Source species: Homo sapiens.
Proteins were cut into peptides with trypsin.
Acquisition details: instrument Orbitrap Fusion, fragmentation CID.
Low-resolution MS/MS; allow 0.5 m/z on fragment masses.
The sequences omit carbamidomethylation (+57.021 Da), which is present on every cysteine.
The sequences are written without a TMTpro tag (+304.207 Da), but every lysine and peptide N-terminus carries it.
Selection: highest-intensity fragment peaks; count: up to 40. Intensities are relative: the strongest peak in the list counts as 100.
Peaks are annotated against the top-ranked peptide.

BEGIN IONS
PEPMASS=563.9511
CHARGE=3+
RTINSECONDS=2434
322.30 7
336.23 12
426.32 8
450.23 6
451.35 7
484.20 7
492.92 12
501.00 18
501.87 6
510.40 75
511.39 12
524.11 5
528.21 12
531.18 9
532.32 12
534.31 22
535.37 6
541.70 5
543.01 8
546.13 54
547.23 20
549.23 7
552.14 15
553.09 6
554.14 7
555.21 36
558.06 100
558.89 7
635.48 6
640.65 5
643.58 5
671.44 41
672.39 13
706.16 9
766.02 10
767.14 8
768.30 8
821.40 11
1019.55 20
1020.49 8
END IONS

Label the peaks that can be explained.
ion	m/z
y4	450.23
y6	635.48
y8	821.40
y10	1019.55
y10++	510.40
b2	534.31
b3++	336.23
b4	768.30
b6++	492.92
b7++	528.21
b3 or b10++	671.44
y7 or b11-H2O++	706.16
precursor-H2O+++	558.06
b2 isotope	535.37
y10 isotope	1020.49

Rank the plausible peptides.
* TQHPTDANATSSR: 99%